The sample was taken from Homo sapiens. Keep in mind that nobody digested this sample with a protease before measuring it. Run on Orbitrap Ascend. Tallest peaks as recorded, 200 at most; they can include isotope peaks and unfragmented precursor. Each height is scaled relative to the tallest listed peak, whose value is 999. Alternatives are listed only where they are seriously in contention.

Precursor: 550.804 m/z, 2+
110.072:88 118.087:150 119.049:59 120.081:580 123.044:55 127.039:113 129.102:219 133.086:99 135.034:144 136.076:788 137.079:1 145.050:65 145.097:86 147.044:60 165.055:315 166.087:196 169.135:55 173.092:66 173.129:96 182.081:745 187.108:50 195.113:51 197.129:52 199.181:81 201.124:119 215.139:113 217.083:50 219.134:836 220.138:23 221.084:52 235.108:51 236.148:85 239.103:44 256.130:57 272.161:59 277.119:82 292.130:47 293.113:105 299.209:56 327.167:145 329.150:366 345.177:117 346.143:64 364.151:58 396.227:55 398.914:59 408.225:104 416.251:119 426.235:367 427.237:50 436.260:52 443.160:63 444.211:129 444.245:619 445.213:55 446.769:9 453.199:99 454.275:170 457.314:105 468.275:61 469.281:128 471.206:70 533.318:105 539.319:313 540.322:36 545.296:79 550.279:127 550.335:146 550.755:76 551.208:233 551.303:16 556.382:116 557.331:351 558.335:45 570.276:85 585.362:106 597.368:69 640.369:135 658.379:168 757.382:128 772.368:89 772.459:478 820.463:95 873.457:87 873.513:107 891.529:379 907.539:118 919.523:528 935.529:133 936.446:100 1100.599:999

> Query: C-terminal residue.
Y = tyrosine.

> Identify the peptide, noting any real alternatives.
KKTVVSEFY
Estimated confidence: confident

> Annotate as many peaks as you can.
182.081 y1 +Y, 329.150 y2 +F, 457.314 b4, 556.382 b5 +V, 772.459 b7 +SE, 919.523 b8 +F, 891.529 a8, 1100.599 precursor, 364.151 int SEF, 120.081 imm F, 136.076 imm Y, 137.079 imm Y isotope

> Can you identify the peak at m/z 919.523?
The ion b8 accounts for m/z 919.523: the first 8 residues (KKTVVSEF), charge 1+.

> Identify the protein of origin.
YEATS domain-containing protein 4 (YEATS4, O95619), residues 131 to 139.

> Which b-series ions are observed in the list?
b4, b5, b7 and b8.